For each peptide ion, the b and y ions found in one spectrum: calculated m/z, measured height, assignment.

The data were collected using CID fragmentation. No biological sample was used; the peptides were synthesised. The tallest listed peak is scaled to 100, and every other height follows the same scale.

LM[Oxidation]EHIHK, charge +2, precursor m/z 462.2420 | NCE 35
147.11, 27 y1 / 261.13, 32 b2 /
267.66, 9 y4++ / 284.17, 36 y2 /
389.19, 18 b6++ / 390.17, 23 b3 /
397.26, 41 y3 / 405.70, 64 y6++ /
527.23, 32 b4 / 534.31, 36 y4 /
640.31, 55 b5 / 663.36, 91 y5 /
777.37, 100 b6 / 810.39, 5 y6

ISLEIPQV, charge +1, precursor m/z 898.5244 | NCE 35
343.20, 100 y3 / 443.25, 13 b4 /
456.28, 5 y4 / 556.33, 23 b5 /
585.32, 1 y5 / 653.39, 2 b6 /
698.41, 2 y6 / 781.45, 10 b7

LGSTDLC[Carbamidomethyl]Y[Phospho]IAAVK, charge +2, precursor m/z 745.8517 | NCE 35
246.18, 8 y2 / 258.14, 3 b3 /
317.22, 14 y3 / 359.19, 6 b4 /
372.69, 2 y6++ / 388.26, 18 y4 /
452.70, 2 y7++ / 474.22, 20 b5 /
501.34, 15 y5 / 509.25, 11 y8++ /
566.76, 6 y9++ / 587.30, 12 b6 /
617.28, 22 y10++ / 660.80, 26 y11++ /
689.31, 14 y12++ / 904.40, 100 y7 /
990.36, 7 b8 / 1017.48, 82 y8 /
1103.45, 8 b9 / 1132.51, 52 y9 /
1174.48, 13 b10 / 1233.56, 14 y10 /
1245.52, 19 b11 / 1320.59, 3 y11 /
1344.59, 21 b12 / 1377.61, 2 y12

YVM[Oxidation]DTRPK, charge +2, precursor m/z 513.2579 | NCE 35
244.17, 15 y2 / 263.14, 58 b2 /
382.19, 63 y6++ / 391.68, 2 b6++ /
400.27, 12 y3 / 410.17, 21 b3 /
431.73, 31 y7++ / 440.21, 2 b7++ /
501.31, 100 y4 / 525.20, 40 b4 /
616.34, 42 y5 / 626.25, 2 b5 /
763.38, 100 y6 / 782.35, 23 b6